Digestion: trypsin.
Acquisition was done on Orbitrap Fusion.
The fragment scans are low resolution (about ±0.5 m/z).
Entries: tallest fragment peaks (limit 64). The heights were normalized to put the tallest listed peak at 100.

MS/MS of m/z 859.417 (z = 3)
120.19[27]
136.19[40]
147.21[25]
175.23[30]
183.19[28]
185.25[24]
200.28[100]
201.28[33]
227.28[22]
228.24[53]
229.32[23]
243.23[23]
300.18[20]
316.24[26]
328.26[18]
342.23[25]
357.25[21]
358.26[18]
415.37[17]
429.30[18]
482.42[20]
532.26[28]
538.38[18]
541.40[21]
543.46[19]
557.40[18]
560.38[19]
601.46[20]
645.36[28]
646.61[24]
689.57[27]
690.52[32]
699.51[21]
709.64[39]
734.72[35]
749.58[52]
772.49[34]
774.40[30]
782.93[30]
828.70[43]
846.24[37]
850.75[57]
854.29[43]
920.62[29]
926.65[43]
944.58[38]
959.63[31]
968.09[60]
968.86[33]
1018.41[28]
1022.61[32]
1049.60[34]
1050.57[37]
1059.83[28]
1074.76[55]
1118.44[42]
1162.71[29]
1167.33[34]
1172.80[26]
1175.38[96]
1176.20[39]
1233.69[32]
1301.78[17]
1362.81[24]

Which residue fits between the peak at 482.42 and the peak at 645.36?
Peak-to-peak difference 162.94; matches tyrosine (Y), residue mass 163.06.

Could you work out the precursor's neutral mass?
With 1.00728 as the proton mass, (m/z − 1.00728) × 3 = 2575.229 Da.

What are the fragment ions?
120.19 -> immonium F | 136.19 -> immonium Y | 175.23 -> y1 | 200.28 -> a2 | 228.24 -> b2 | 342.23 -> b3 | 429.30 -> b4 | 482.42 -> y4 | 645.36 -> y5 | 846.24 -> y14++ | 968.09 -> y16++ | 1049.60 -> y8 | 1074.76 -> y18++ | 1118.44 -> y19++ | 1162.71 -> y9 | 1175.38 -> y20++ | 1233.69 -> y10

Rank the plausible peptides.
NINSNVEDSELQALFEQYGHIR
Estimated probability: 99%
Alternatives: none

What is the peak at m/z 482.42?
The ion y4 gives the peak at m/z 482.42; it corresponds to the last 4 residues (GHIR), charge 1+.

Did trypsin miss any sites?
No missed sites.

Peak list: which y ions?
y1, y4, y5, y8, y9, y10, y14, y16, y18, y19 and y20.

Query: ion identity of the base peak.
At m/z 200.28: a2, corresponding to the first 2 residues (NI), charge 1+, minus CO.